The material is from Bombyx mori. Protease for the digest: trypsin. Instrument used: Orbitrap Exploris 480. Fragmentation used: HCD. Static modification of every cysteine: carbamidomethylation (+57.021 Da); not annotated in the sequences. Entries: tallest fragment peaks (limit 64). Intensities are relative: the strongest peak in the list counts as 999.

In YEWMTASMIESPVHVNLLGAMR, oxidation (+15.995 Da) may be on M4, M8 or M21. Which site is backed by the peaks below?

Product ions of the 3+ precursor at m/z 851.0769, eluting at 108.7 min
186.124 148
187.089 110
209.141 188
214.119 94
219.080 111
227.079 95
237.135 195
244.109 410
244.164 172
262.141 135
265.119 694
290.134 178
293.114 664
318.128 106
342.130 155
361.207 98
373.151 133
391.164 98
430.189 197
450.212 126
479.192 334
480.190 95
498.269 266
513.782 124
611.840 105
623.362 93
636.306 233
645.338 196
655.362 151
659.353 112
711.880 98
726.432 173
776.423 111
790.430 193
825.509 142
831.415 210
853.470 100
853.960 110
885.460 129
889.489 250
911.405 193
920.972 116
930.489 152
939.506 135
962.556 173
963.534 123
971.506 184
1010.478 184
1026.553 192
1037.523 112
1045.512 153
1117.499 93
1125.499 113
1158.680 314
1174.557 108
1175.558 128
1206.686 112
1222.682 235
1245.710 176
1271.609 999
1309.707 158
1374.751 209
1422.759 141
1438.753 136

There is a fit between y7 at 790.430, y8 at 889.489 and y11 at 1222.682 and M21, and none between y7 at 790.430, y8 at 889.489 and y11 at 1222.682 and M8. The site that agrees with y7 at 790.430, y8 at 889.489 and y11 at 1222.682 is M21 and not M4. M21 bears the modification, and the peptide is YEWMTASMIESPVHVNLLGAM(+15.99)R.

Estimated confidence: confident, 99%
Peak assignments: 450.212 (y4), 790.430 (y7), 889.489 (y8), 1026.553 (y9), 513.782 (y9(2+)), 1222.682 (y11), 611.840 (y11(2+)), 1309.707 (y12), 655.362 (y12(2+)), 1438.753 (y13), 776.423 (y14(2+)), 885.460 (y16(2+)), 920.972 (y17(2+)), 971.506 (y18(2+)), 293.114 (b2), 479.192 (b3), 659.353 (y6-NH3), 726.432 (y7-CH4SO), 962.556 (y9-CH4SO), 1158.680 (y11-CH4SO), 1245.710 (y12-CH4SO), 623.362 (y12-CH4SO(2+)), 1374.751 (y13-CH4SO), 939.506 (y18-CH4SO(2+)), 265.119 (a2), 391.164 (internal MTAS)